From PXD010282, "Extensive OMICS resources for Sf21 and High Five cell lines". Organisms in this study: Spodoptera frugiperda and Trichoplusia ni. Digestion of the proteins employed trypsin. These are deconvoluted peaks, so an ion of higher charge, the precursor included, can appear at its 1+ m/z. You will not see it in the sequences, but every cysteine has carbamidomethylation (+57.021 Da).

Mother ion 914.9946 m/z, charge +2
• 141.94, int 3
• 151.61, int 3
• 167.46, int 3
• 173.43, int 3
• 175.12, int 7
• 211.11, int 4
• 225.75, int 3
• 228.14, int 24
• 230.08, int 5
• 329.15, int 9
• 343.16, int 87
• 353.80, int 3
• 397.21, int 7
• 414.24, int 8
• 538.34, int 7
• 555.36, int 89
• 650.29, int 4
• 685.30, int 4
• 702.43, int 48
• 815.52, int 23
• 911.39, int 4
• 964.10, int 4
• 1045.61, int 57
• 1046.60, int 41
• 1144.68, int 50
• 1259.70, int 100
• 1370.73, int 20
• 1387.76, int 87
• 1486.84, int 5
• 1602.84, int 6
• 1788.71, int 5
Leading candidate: LNDVQDVETLFPGLLR
Confidence: 0.99
Chemical formula: C82H133N21O26
Calculated monoisotopic mass: 1827.9731 Da
Cleavages seen: 10 of 15
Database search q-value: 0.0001
Source protein: Inorganic pyrophosphatase (LOC113500459, A0A7E5W8Q6)
Location: 218-233
Observed mass: 1827.975 Da
Stretches of unproven order: L1-N2, E8-T9, P12-L15
Marked peaks:
y1: 175.12
y5: 555.36
y6: 702.43
y7: 815.52
y9: 1045.61
y10: 1144.68
y11: 1259.70
y12: 1387.76
y13: 1486.84
b2: 228.14
b3: 343.16
y5-NH3: 538.34
y12-NH3: 1370.73
b2-NH3: 211.11
int(ND): 230.08
int(NDV): 329.15